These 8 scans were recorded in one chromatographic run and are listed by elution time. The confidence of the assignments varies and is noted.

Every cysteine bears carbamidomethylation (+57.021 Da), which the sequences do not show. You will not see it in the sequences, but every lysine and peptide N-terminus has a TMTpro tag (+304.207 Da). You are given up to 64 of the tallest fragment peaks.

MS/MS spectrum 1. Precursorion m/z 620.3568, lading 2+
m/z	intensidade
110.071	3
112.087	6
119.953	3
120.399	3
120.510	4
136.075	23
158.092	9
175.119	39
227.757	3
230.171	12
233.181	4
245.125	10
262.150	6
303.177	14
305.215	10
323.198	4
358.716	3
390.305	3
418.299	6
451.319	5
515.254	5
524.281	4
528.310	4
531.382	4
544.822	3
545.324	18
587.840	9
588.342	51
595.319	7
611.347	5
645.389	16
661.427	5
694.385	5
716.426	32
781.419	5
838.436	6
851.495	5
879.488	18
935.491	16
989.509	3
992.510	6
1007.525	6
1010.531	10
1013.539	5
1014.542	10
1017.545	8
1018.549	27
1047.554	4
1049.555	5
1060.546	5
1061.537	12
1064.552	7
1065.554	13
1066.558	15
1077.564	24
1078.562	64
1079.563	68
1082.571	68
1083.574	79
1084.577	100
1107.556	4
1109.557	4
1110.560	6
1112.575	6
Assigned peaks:
175.119  y1
262.150  y2
524.281  y4
595.319  y5
694.385  y6
781.419  y7
838.436  y8
645.389  b4
716.426  b5
879.488  b6
158.092  y1-NH3
245.125  y2-NH3
528.310  b3-H2O
851.495  a6
611.347  parent-H2O++
112.087  imm. R-NH3
136.075  imm. Y
305.215  whole tag
Peptide candidates: {"PGSVAYVSR": 0.99}

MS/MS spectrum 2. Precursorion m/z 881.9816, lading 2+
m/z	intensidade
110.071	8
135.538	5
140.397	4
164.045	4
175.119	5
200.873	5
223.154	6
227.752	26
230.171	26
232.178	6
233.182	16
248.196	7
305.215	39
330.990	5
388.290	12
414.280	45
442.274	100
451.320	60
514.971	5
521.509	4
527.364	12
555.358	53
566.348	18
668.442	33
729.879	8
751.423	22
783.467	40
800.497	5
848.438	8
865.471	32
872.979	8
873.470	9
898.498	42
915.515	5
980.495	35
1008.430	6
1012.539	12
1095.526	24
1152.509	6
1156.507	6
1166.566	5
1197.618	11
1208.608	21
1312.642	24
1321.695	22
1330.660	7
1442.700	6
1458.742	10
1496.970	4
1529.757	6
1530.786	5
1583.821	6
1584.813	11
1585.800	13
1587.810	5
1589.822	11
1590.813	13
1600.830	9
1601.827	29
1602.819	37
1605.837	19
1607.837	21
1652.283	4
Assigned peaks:
451.320  y1
566.348  y2
751.423  y4
865.471  y5
980.495  y6
1095.526  y7
1208.608  y8
1321.695  y9
442.274  b1
555.358  b2
668.442  b3
783.467  b4
898.498  b5
1012.539  b6
1197.618  b8
1312.642  b9
848.438  y5-NH3
414.280  a1
527.364  a2
872.979  parent-H2O++
873.470  parent-NH3++
110.071  imm. H
305.215  whole tag
Peptide candidates: {"HLLDDNGQDK": 0.99}

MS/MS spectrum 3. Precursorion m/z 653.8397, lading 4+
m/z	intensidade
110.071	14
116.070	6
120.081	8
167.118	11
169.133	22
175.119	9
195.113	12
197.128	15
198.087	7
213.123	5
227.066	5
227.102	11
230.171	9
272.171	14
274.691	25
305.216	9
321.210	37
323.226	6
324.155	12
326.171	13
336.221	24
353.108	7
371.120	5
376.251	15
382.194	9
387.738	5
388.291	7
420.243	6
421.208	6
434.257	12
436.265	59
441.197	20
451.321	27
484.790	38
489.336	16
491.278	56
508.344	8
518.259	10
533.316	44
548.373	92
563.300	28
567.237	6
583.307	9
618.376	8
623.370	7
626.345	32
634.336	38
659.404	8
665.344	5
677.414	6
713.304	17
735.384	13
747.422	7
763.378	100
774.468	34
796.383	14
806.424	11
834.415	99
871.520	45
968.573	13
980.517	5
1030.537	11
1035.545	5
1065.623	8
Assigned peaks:
451.321  y1
548.373  y2
274.691  y2++
677.414  y3
774.468  y4
387.738  y4++
871.520  y5
436.265  y5++
968.573  y6
484.790  y6++
1065.623  y7
533.316  y7++
434.257  b1
563.300  b2
634.336  b3
763.378  b4
834.415  b5
1030.537  b7
659.404  y3-H2O
735.384  a4
806.424  a5
167.118  int. PP-CO
169.133  int. PV-CO
195.113  int. PP
197.128  int. PV
227.102  int. PE
324.155  int. PPE
326.171  int. PVE
421.208  int. PPPE
441.197  int. PVED
518.259  int. PPPPE
305.216  whole tag
Peptide candidates: {"EEAEAPVEDGSQPPPPEPK at M+1": 0.98}

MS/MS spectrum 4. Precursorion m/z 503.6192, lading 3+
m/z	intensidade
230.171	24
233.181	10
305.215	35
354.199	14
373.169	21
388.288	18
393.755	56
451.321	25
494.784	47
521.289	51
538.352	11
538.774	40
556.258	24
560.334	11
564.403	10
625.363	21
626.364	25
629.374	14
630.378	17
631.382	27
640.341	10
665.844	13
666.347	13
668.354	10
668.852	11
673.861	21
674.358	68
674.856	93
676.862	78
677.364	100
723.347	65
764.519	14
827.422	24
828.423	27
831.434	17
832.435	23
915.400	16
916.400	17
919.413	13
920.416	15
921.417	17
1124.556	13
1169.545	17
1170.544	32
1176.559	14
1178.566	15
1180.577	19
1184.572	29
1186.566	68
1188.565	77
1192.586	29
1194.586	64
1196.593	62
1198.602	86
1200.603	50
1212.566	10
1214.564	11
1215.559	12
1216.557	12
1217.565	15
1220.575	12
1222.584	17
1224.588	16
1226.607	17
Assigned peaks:
451.321  y1
538.352  y2
764.519  y4
494.784  y6++
521.289  b2
305.215  whole tag
Peptide candidates: {"TDSDIISK with a sodium ion in place of a proton (+21.982 Da) (unlocalised)": 0.30, "anything else": 0.70}

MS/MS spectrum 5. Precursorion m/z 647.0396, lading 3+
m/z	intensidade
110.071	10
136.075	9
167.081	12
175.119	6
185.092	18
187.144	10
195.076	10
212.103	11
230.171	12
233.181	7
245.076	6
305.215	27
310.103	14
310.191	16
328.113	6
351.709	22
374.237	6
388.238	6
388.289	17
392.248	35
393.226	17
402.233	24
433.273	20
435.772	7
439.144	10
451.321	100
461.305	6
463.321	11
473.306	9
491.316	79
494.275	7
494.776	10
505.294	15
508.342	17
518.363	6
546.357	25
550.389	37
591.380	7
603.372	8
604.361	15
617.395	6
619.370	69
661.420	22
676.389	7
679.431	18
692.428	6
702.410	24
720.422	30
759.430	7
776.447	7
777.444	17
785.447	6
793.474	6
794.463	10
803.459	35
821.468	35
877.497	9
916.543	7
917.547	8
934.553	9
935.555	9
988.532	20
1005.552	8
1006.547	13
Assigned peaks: no ion series assigned
Peptide candidates: no reliable match

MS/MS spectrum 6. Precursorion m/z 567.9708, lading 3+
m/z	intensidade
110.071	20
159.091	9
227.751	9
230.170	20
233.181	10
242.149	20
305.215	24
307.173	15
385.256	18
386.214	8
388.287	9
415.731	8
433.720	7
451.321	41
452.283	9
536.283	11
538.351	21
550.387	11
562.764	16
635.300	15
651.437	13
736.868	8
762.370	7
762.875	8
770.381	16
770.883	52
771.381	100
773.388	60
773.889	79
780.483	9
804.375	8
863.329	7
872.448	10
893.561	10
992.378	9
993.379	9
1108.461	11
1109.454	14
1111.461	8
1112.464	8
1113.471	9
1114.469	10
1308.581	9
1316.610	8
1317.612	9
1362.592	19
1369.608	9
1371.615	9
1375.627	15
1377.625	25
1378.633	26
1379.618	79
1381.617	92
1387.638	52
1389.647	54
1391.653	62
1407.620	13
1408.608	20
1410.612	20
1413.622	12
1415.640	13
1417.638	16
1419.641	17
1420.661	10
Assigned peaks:
451.321  y1
550.387  y2
415.731  y4++
452.283  b1
872.448  b4
305.215  whole tag
Peptide candidates: {"FQYEEEVK, carrying a sodium ion in place of a proton (+21.982 Da) at an undetermined site": 0.35, "anything else": 0.65}

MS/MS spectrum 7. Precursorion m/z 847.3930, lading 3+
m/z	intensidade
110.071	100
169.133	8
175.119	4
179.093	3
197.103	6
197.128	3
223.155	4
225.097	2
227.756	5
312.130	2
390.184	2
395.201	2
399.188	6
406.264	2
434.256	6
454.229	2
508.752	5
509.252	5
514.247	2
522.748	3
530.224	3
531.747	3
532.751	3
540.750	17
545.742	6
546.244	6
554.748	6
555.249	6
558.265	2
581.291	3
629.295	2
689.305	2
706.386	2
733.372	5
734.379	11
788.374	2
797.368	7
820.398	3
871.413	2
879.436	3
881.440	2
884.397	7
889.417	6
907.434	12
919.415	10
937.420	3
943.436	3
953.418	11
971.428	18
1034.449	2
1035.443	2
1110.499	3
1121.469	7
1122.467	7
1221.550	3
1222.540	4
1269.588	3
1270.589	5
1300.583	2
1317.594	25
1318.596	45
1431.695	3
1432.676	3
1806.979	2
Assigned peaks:
175.119  y1
395.201  y3
558.265  y4
689.305  y5
788.374  y6
919.415  y7
1034.449  y8
1121.469  y9
1317.594  y11
434.256  b1
581.291  b2
797.368  b4
884.397  b5
971.428  b6
554.748  b7++
733.372  b4-CH4SO
820.398  b5-CH4SO
907.434  b6-CH4SO
953.418  b6-H2O
545.742  b7-H2O++
406.264  a1
943.436  a6
1269.588  parent++
169.133  int. PV-CO
197.103  int. SH-CO
197.128  int. PV
225.097  int. SH
312.130  int. SSH
399.188  int. PVSD
530.224  int. PVSDM
629.295  int. PVSDMV
110.071  imm. H
546.244  b7-H2O++ isotope
555.249  b7++ isotope
734.379  b4-CH4SO isotope
1122.467  y9 isotope
1318.596  y11 isotope
Peptide candidates: {"EM(+15.99)TDSSHIPVSDMVMYGYR at M+2": 0.99}

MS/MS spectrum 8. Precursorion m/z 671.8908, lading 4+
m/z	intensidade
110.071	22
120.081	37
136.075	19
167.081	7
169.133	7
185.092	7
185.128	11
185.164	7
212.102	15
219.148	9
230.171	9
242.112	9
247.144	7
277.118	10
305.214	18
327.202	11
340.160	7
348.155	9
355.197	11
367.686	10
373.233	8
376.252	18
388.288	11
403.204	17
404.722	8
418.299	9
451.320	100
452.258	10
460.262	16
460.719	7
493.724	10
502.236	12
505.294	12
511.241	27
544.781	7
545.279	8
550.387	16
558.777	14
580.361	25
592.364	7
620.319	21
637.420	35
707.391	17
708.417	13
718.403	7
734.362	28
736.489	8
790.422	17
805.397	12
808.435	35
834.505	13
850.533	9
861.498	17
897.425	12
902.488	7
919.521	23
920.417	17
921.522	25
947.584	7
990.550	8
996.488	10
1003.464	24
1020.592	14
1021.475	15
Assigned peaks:
451.320  y1
550.387  y2
637.420  y3
736.489  y4
850.533  y5
592.364  b3
707.391  b4
808.435  b5
921.522  b6
1020.592  b7
790.422  b5-H2O
242.112  int. PSG
327.202  int. IVN
355.197  int. PSGI
305.214  whole tag
Peptide candidates: {"SLSDTLVSTTAPSGIVNVSVK at M+1": 0.99}

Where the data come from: Organism of origin: Homo sapiens. Sample conditions: material: cells. The enzyme used for digestion was trypsin. Method used for fragmentation: HCD.